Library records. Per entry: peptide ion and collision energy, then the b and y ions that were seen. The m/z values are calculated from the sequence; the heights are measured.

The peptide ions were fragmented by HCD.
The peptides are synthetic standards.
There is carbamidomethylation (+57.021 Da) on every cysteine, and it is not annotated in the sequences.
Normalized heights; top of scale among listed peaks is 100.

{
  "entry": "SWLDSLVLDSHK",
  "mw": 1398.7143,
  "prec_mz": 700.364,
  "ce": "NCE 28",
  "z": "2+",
  "mz_values": [1126.610, 1013.526, 898.499, 811.467, 801.414, 702.346, 698.383, 656.848, 599.315, 589.262, 563.809, 507.267, 502.230, 486.231, 449.753, 387.203, 371.204, 284.172, 274.119, 147.113],
  "intensity_values": [61.0, 60.0, 27.0, 14.0, 2.0, 3.0, 29.0, 4.0, 25.0, 3.0, 13.0, 2.0, 6.0, 14.0, 2.0, 8.0, 12.0, 5.0, 100.0, 3.0],
  "assignment": ["y10", "y9", "y8", "y7", "b7", "b6", "y6", "y11 2+", "y5", "b5", "y10 2+", "y9 2+", "b4", "y4", "y8 2+", "b3", "y3", "y2", "b2", "y1"]
}

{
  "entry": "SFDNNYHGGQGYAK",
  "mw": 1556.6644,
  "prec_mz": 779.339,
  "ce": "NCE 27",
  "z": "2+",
  "mz_values": [1411.566, 1340.529, 1323.571, 1208.544, 1177.466, 1120.444, 1094.501, 992.386, 980.458, 935.364, 878.343, 817.395, 741.284, 735.823, 680.336, 662.289, 623.315, 604.776, 578.221, 566.293, 547.754, 464.178, 438.235, 409.201, 381.213, 350.135, 235.108, 218.150, 147.113],
  "intensity_values": [23.0, 27.0, 23.0, 10.0, 17.0, 17.0, 16.0, 9.0, 38.0, 11.0, 32.0, 94.0, 34.0, 19.0, 100.0, 69.0, 25.0, 45.0, 10.0, 6.0, 7.0, 8.0, 28.0, 8.0, 10.0, 17.0, 21.0, 47.0, 43.0],
  "assignment": ["b13", "b12", "y12", "y11", "b11", "b10", "y10", "b9", "y9", "b8", "b7", "y8", "b6", "y13 2+", "y7", "y12 2+", "y6", "y11 2+", "b5", "y5", "y10 2+", "b4", "y4", "y8 2+", "y3", "b3", "b2", "y2", "y1"]
}

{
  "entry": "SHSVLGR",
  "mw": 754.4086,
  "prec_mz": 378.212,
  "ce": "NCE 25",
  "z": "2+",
  "mz_values": [531.325, 444.293, 411.199, 345.224, 334.696, 312.130, 232.140, 225.098, 175.119],
  "intensity_values": [100.0, 18.0, 1.0, 6.0, 23.0, 5.0, 3.0, 60.0, 2.0],
  "assignment": ["y5", "y4", "b4", "y3", "y6 2+", "b3", "y2", "b2", "y1"]
}

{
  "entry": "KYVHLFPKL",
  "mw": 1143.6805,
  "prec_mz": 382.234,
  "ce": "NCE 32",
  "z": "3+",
  "mz_values": [788.445, 754.461, 641.377, 617.402, 528.293, 508.800, 504.318, 427.268, 394.726, 391.234, 377.734, 357.250, 321.192, 292.166, 264.650, 260.197, 132.102],
  "intensity_values": [11.6, 9.3, 27.9, 7.0, 62.8, 7.0, 41.9, 4.7, 4.7, 27.9, 25.6, 100.0, 16.3, 4.7, 14.0, 51.2, 58.1],
  "assignment": ["b6", "y6", "b5", "y5", "b4", "y8 2+", "y4", "y7 2+", "b6 2+", "b3", "y6 2+", "y3", "b5 2+", "b2", "b4 2+", "y2", "y1"]
}

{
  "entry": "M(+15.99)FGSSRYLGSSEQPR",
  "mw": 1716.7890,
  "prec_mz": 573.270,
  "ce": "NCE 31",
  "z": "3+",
  "mz_values": [1036.506, 873.442, 845.361, 785.884, 760.358, 712.350, 703.337, 683.839, 640.323, 616.305, 596.807, 529.273, 423.184, 400.230, 352.133, 295.111, 272.172, 175.119],
  "intensity_values": [2.0, 2.0, 2.0, 28.0, 20.0, 100.0, 11.0, 16.0, 8.0, 7.0, 1.0, 5.0, 2.0, 7.0, 2.0, 7.0, 5.0, 3.0],
  "assignment": ["y9", "y8", "b7", "y14 2+", "y7", "y13 2+", "y6", "y12 2+", "y11 2+", "y5", "y10 2+", "y4", "b7 2+", "y3", "b3", "b2", "y2", "y1"]
}

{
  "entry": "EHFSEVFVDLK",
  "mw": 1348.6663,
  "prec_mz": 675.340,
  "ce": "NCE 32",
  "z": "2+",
  "mz_values": [1090.484, 1083.572, 975.457, 936.504, 876.389, 849.472, 729.320, 720.429, 630.252, 621.361, 610.819, 501.209, 474.292, 414.177, 375.224, 267.109, 260.197, 147.113],
  "intensity_values": [7.0, 45.0, 3.0, 36.0, 10.0, 8.0, 17.0, 12.0, 9.0, 21.0, 16.0, 4.0, 15.0, 39.0, 30.0, 100.0, 59.0, 30.0],
  "assignment": ["b9", "y9", "b8", "y8", "b7", "y7", "b6", "y6", "b5", "y5", "y10 2+", "b4", "y4", "b3", "y3", "b2", "y2", "y1"]
}

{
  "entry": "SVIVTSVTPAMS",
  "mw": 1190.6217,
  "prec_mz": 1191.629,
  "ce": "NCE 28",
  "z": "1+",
  "mz_values": [955.546, 793.376, 787.456, 686.408, 506.228, 500.308, 405.180, 399.260, 308.127, 300.192, 237.090, 187.108],
  "intensity_values": [6.0, 7.0, 51.0, 12.0, 83.0, 48.0, 100.0, 54.0, 4.0, 68.0, 8.0, 11.0],
  "assignment": ["b10", "y8", "b8", "b7", "y5", "b5", "y4", "b4", "y3", "b3", "y2", "b2"]
}

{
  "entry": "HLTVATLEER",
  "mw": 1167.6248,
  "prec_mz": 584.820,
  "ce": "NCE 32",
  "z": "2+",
  "mz_values": [1031.573, 918.489, 865.478, 817.441, 718.373, 647.336, 546.288, 522.303, 352.198, 304.162, 251.150, 175.119],
  "intensity_values": [29.0, 100.0, 2.0, 20.0, 16.0, 6.0, 2.0, 2.0, 7.0, 11.0, 62.0, 7.0],
  "assignment": ["y9", "y8", "b8", "y7", "y6", "y5", "y4", "b5", "b3", "y2", "b2", "y1"]
}

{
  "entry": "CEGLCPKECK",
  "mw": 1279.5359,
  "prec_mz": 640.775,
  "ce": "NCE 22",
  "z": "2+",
  "mz_values": [1134.438, 991.470, 974.407, 934.448, 821.364, 661.334, 620.217, 560.760, 496.239, 460.186, 436.186, 347.102, 307.143, 290.081, 147.113],
  "intensity_values": [23.0, 95.0, 65.0, 20.0, 82.0, 100.0, 46.0, 13.0, 66.0, 67.0, 24.0, 62.0, 72.0, 61.0, 22.0],
  "assignment": ["b9", "y8", "b8", "y7", "y6", "y5", "b5", "y9 2+", "y8 2+", "b4", "y3", "b3", "y2", "b2", "y1"]
}

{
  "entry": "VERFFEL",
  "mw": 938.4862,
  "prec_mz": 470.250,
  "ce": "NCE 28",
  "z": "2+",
  "mz_values": [840.425, 808.399, 711.382, 679.356, 532.288, 404.703, 385.219, 340.182, 261.145, 229.118, 132.102],
  "intensity_values": [23.0, 100.0, 19.0, 59.0, 12.0, 21.0, 9.0, 6.0, 5.0, 9.0, 55.0],
  "assignment": ["y6", "b6", "y5", "b5", "b4", "b6 2+", "b3", "b5 2+", "y2", "b2", "y1"]
}

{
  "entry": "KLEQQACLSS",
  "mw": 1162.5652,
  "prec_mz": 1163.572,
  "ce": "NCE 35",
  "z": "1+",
  "mz_values": [1058.530, 971.498, 858.414, 793.351, 698.383, 665.292, 627.346, 499.287, 466.197, 242.186],
  "intensity_values": [47.0, 84.0, 75.0, 10.0, 100.0, 8.0, 64.0, 45.0, 15.0, 24.0],
  "assignment": ["b9", "b8", "b7", "y7", "b6", "y6", "b5", "b4", "y4", "b2"]
}

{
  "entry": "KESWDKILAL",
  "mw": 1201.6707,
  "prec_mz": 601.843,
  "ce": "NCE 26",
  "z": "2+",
  "mz_values": [1074.583, 1071.583, 1000.546, 945.540, 887.462, 774.378, 672.429, 646.283, 557.402, 536.295, 531.256, 500.777, 444.235, 345.177, 316.223, 258.145, 203.139, 132.102],
  "intensity_values": [33.3, 6.7, 53.3, 40.0, 46.7, 20.0, 6.7, 26.7, 6.7, 100.0, 6.7, 73.3, 20.0, 6.7, 13.3, 13.3, 53.3, 13.3],
  "assignment": ["y9", "b9", "b8", "y8", "b7", "b6", "y6", "b5", "y5", "b9 2+", "b4", "b8 2+", "b7 2+", "b3", "y3", "b2", "y2", "y1"]
}